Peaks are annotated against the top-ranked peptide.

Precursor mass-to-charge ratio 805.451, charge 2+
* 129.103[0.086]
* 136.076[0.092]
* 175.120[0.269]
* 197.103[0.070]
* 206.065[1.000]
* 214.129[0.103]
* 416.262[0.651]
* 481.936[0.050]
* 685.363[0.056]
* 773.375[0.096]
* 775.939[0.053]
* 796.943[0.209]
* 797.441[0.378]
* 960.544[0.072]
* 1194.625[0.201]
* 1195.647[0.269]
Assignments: 175.120 [y1], 197.103 [b2-NH3], 214.129 [b2], 416.262 [y4], 685.363 [y7], 796.943 [parent-NH3++], 797.441 [b7], 960.544 [y9], 1194.625 [b11]
Leading candidate: GRVLSHFKPGDLGAR [0.90]
Formula: C71H116N24O19
Neutral mass: 1608.887 Da

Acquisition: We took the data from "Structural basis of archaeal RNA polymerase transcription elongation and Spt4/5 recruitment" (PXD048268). Species of origin: Pyrococcus furiosus. Conditions of this sample: material: His-tag affinity eluate from cell lysate; genotype: His-tagged rpoD (RNA polymerase subunit D); treatment: pulldown bait: His-tagged RNA polymerase; time: 12 hours growth; medium: half-strength SME with yeast extract, peptone, pyruvate; setting: 95 °C, anaerobic. For digestion, trypsin was used. Mass spectrometer: Q Exactive HF.